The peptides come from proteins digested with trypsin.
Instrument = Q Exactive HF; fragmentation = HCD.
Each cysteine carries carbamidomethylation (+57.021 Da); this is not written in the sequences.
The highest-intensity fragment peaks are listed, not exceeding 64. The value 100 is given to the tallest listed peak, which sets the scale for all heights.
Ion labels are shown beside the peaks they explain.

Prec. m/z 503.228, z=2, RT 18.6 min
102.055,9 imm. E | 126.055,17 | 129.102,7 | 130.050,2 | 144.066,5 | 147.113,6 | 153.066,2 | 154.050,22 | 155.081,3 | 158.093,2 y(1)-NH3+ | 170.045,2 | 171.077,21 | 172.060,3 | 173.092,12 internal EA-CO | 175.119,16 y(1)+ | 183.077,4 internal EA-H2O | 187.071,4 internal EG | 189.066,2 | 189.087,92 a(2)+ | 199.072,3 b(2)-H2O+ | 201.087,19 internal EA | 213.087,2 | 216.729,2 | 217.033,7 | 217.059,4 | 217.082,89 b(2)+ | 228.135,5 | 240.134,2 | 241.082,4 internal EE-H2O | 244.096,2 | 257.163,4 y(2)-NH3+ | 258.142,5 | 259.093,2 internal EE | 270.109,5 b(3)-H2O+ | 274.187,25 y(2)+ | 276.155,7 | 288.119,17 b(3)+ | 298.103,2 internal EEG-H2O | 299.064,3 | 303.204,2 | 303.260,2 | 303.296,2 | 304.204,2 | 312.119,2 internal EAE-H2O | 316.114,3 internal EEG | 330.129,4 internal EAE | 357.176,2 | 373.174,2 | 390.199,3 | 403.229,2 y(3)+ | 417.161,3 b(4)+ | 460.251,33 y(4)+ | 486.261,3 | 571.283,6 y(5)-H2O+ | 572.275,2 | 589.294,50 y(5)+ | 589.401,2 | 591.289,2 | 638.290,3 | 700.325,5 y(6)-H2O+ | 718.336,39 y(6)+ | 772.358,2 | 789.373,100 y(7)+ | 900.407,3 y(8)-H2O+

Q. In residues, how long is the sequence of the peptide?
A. It has 9 residues.

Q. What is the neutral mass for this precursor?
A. It comes to 1004.441 Da, via (m/z − 1.00728) × 2.

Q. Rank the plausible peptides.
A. SEAEEGEVR
Confidence: 0.99